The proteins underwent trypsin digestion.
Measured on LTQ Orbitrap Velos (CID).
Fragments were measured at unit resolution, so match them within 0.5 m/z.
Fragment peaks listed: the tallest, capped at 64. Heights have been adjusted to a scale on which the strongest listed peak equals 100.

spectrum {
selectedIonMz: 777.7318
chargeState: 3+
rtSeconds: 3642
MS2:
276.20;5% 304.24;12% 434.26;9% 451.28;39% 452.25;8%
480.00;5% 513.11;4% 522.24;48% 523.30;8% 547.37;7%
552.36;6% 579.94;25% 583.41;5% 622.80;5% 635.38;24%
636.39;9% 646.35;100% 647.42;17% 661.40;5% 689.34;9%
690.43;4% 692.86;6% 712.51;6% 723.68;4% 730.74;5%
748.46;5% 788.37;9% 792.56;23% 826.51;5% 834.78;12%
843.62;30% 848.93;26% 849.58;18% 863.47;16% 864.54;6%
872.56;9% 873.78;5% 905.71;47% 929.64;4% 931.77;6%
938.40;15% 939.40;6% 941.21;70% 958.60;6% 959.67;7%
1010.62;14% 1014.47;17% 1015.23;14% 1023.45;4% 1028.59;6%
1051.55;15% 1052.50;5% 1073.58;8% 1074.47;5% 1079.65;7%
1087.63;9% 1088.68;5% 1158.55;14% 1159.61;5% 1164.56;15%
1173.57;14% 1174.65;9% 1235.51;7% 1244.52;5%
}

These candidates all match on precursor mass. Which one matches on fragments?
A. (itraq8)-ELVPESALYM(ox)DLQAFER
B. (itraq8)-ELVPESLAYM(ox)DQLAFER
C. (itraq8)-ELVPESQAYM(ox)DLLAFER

(itraq8)-ELVPESQAYM(ox)DLLAFER (C). Matched b and y ions by option: 11 for A, 12 for B and 19 for C.

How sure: 99%
Peak labels: 304.24 y2, 434.26 b1, 451.28 y3, 452.25 y3 iso1, 522.24 y4, 523.30 y4 iso1, 547.37 b2, 579.94 b8++, 622.80 y10++, 635.38 y5, 636.39 y5 iso1, 646.35 b3, 647.42 b3 iso1, 661.40 b9++, 748.46 y6, 792.56 b11++, 843.62 y14++, 848.93 b12++, 863.47 y7, 864.54 y7 iso1, 872.56 b5, 905.71 b13++, 941.21 b14++, 959.67 b6, 1010.62 y8, 1014.47 b15++, 1087.63 b7, 1088.68 b7 iso1, 1158.55 b8, 1159.61 b8 iso1, 1173.57 y9, 1174.65 y9 iso1, 1244.52 y10